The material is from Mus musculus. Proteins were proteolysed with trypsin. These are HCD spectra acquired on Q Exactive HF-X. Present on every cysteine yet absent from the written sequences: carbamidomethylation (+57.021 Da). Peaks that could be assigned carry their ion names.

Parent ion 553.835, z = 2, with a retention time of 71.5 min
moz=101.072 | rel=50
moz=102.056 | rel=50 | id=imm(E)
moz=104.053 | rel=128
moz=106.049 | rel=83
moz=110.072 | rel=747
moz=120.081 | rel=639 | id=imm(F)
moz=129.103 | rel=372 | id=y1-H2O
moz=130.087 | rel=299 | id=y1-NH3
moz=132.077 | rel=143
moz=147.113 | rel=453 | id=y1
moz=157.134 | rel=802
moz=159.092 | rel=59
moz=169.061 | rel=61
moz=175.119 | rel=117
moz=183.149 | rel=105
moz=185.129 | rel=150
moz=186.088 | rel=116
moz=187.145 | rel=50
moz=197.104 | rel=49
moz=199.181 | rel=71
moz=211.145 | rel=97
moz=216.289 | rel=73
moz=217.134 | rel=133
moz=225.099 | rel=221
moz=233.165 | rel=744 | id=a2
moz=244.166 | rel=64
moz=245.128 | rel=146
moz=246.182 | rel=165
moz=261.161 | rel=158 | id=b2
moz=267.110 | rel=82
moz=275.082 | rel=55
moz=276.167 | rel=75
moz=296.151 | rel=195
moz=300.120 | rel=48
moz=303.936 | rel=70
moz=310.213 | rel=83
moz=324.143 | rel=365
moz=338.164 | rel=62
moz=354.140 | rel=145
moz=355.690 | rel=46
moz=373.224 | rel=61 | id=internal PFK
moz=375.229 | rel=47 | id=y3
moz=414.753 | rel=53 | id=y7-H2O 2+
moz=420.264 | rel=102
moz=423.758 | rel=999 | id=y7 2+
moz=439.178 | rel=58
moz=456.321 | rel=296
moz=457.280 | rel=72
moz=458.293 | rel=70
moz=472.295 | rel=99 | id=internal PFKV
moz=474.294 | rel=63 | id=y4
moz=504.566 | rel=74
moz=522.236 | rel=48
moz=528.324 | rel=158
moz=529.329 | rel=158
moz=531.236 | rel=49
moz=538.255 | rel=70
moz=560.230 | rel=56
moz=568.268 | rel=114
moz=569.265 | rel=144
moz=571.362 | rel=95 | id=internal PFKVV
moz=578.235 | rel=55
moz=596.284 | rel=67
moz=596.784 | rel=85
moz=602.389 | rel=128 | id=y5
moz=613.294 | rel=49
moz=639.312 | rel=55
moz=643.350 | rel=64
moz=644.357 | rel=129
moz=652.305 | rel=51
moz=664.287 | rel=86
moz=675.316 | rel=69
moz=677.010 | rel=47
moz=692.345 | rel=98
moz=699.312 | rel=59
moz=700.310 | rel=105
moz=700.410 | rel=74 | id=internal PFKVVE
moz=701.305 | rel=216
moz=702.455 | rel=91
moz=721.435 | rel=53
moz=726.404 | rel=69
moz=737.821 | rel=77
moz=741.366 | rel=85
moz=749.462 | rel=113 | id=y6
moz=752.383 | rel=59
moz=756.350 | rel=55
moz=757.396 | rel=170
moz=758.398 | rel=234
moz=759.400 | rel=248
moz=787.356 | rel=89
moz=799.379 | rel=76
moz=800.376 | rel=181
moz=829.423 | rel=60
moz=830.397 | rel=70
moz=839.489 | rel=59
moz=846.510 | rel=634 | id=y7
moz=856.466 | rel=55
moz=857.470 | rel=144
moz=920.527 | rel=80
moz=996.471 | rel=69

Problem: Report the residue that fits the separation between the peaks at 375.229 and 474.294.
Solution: The gap equals 99.065 and corresponds to valine (V), which has a residue mass of 99.068.

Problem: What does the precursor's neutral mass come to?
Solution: In daltons, 1105.655, from (m/z − 1.00728) × 2.

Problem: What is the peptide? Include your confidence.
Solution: FLPFKVVEK, probability 0.95

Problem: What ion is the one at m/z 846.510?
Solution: Ion: y7. m/z: 846.510. Corresponds to the last 7 residues (PFKVVEK), charge 1+.

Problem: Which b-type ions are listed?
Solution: b2.